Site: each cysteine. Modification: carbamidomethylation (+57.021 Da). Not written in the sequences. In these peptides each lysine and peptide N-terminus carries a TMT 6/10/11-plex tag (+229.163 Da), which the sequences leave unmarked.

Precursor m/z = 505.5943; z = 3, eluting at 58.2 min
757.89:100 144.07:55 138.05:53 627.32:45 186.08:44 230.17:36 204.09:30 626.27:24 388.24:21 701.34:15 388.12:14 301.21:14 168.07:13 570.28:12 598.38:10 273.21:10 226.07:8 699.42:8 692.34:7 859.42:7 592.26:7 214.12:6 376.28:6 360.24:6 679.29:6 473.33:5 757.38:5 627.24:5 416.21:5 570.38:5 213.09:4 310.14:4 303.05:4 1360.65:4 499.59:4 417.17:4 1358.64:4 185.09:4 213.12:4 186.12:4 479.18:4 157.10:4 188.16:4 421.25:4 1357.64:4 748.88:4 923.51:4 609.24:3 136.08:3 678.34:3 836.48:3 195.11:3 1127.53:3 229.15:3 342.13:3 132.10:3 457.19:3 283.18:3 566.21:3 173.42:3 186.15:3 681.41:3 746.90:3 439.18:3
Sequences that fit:
* ASPLTHSPPDEL, carrying a sodium ion in place of a proton (+21.982 Da) at an undetermined site 90%
From protein: Protein canopy homolog 3 (CNPY3, Q9BT09)
Residues: 267-278
Organism: Homo sapiens
Marked peaks:
m/z 132.10: y1 +L
m/z 592.26: y5
m/z 679.29: y6 +S
m/z 1127.53: y10
m/z 301.21: b1 +A
m/z 388.24: b2 +S
m/z 598.38: b4 +PL
m/z 699.42: b5 +T
m/z 836.48: b6 +H
m/z 923.51: b7 +S
m/z 692.34: b11 2+
m/z 681.41: b5-H2O
m/z 273.21: a1
m/z 360.24: a2
m/z 570.38: a4
m/z 499.59: precursor-H2O 3+
m/z 757.89: precursor 2+
m/z 230.17: whole tag

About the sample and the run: Material from Homo sapiens was analysed. The study asks which biological pathways depend on each of the three main O-glycan initiating enzymes (GalNAc-T1, T2, T3) in keratinocytes. Isogenic HaCaT knockout lines were compared with wild type using transcriptomics, phosphoproteomics and differential O-glycoproteomics. These runs are high pH fractions of one TMT10plex-labelled mix of wild type and knockout clones, enriched for O-glycopeptides by Jacalin lectin. The proteins had been digested by trypsin.